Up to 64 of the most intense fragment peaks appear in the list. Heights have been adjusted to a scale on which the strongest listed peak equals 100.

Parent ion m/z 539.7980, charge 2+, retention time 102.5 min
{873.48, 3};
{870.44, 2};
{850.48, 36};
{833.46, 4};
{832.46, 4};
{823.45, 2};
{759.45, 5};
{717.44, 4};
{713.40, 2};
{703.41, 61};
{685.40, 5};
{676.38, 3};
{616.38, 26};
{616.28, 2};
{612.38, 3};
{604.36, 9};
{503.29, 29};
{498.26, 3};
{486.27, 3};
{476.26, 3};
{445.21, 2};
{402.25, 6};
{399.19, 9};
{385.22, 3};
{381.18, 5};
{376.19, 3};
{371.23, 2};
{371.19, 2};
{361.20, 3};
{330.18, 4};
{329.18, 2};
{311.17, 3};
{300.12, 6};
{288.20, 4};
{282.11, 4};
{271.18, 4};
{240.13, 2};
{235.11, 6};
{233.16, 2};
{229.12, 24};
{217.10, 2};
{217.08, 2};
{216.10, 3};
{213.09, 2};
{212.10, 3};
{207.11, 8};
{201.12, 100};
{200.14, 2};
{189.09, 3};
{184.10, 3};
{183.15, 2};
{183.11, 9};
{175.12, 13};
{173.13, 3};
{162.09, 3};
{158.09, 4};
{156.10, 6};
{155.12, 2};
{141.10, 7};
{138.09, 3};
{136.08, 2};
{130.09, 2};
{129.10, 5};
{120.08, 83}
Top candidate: DLFSLTNLR (very strong, 99%)
Formula: C48H79N13O15 | Theoretical neutral mass: 1077.5819 Da | Matched intensity: 77% | Cleavages seen: 7 of 8 | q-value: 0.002 | Measured neutral mass: 1077.581 Da | Stretches of unproven order: D1-L2
Peaks accounted for: 120.08 [Imm-F], 158.09 [y1-NH3], 175.12 [y1], 201.12 [a2], 207.11 [FS-CO internal], 216.10 [TN internal], 217.10 [FS-H2O internal], 229.12 [b2], 235.11 [FS internal], 271.18 [y2-NH3], 288.20 [y2], 311.17 [LTN-H2O internal], 329.18 [LTN internal], 376.19 [b3], 385.22 [y3-NH3], 402.25 [y3], 445.21 [b4-H2O], 486.27 [y4-NH3], 503.29 [y4], 616.38 [y5], 685.40 [y6-H2O], 703.41 [y6], 832.46 [y7-H2O], 833.46 [y7-NH3], 850.48 [y7]

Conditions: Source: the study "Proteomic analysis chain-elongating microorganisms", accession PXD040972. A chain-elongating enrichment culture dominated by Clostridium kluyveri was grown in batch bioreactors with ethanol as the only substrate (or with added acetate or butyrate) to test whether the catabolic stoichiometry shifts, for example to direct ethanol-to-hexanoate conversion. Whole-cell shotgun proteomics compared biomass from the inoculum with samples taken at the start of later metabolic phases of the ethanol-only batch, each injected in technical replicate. Experimental condition: organism: Clostridium kluyveri-dominated enrichment culture; material: cell pellet; medium: mineral medium. The proteins had been digested by trypsin. The mass spectrometer used was Q Exactive, with HCD as the fragmentation method.